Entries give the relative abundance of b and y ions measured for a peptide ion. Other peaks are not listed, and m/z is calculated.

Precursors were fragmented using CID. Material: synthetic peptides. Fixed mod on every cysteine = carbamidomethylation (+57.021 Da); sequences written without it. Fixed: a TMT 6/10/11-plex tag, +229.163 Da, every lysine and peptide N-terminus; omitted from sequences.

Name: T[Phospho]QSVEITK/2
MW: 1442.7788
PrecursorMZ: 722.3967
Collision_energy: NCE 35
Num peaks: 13
376.276 33 y1
409.763 2 y5(2+)
411.184 42 b1
477.323 52 y2
539.243 12 b2
590.407 58 y3
626.275 9 b3
818.518 42 y5
854.386 33 b5
905.551 54 y6
967.470 27 b6
1033.609 100 y7
1068.518 2 b7

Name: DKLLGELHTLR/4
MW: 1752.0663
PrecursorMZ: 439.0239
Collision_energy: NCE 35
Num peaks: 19
175.119 2 y1
263.658 11 y4(2+)
288.203 3 y2
320.200 21 y5(2+)
345.197 3 b1
351.731 3 b2(2+)
384.722 4 y6(2+)
389.251 21 y3
408.273 7 b3(2+)
455.615 8 b8(3+)
464.815 9 b4(2+)
470.299 1 y10(3+)
489.297 1 b9(3+)
493.326 14 b5(2+)
526.310 11 y4
526.992 7 b10(3+)
557.847 100 b6(2+)
614.389 22 b7(2+)
639.394 1 y5

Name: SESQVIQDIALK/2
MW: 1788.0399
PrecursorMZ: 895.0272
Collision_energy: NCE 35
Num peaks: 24
317.202 4 b1
376.276 33 y1
446.245 16 b2
489.360 31 y2
515.329 2 y7(2+)
533.277 10 b3
560.397 34 y3
661.335 49 b4
672.408 4 y10(2+)
673.481 87 y4
760.404 66 b5
788.508 25 y5
873.488 49 b6
916.567 31 y6
1001.547 23 b7
1029.651 49 y7
1116.573 100 b8
1128.719 21 y8
1229.657 23 b9
1256.778 7 y9
1300.695 30 b10
1343.810 20 y10
1413.779 23 b11
1472.852 4 y11